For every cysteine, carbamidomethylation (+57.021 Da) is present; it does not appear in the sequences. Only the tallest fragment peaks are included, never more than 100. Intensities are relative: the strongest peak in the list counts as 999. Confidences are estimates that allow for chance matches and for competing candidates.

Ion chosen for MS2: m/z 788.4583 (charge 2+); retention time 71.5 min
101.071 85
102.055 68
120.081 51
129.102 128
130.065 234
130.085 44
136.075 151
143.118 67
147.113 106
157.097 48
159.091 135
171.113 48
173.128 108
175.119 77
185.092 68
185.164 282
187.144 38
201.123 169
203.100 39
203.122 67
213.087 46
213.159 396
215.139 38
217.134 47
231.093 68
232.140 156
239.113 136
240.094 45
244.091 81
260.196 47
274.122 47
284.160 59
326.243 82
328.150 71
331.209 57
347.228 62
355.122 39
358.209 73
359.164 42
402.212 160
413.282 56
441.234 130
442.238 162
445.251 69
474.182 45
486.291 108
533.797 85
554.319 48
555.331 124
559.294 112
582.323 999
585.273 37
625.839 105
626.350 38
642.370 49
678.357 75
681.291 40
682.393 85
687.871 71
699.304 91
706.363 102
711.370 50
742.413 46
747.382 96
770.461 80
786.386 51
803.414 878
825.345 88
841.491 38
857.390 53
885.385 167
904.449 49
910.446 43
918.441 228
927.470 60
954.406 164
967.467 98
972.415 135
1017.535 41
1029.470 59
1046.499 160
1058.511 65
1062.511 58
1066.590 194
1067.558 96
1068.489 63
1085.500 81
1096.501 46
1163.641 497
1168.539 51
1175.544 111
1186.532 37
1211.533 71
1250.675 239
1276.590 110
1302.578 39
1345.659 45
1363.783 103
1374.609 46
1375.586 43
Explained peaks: immonium Q (101.07), immonium E (102.06), y_1-H2O (129.10), y_1-NH3 (130.09), y_1 (147.11), a_2 (185.16), b_2 (213.16), y_2 (260.20), b_3 (326.24), y_4 (486.29), y_9²⁺ (533.80), y_10²⁺ (582.32), y_11²⁺ (625.84), int PPQVQQ (678.36), y_6 (742.41), y_9 (1066.59), y_10 (1163.64), y_11 (1250.68)
Interpretation: IVISPPQVQQPEIK
How sure: confident
Runners-up: none
PTMs: none
Elemental formula: C72H122N18O21
Calculated mass: 1574.9032 Da
Precursor error: -0.7 ppm
Matched intensity: 33%
Bonds covered: 8 of 13
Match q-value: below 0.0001
Order not shown by the fragments: I1-V2, P6-V8, P11-E12
Probable second peptide in the scan: MVSSLMNMPVQPNK (2+, m/z 788.39): y_3 (358.21), y_8 (927.47), y_9 (1058.51), y_12 (1345.66)

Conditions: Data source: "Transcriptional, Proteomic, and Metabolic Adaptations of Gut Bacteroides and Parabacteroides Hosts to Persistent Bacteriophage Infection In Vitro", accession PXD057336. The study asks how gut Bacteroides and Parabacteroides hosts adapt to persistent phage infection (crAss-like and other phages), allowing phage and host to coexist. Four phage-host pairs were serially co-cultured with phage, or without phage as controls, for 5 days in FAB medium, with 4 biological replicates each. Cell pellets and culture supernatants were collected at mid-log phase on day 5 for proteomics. The protease used was trypsin. Spectra were recorded on Orbitrap Exploris 480 using HCD fragmentation.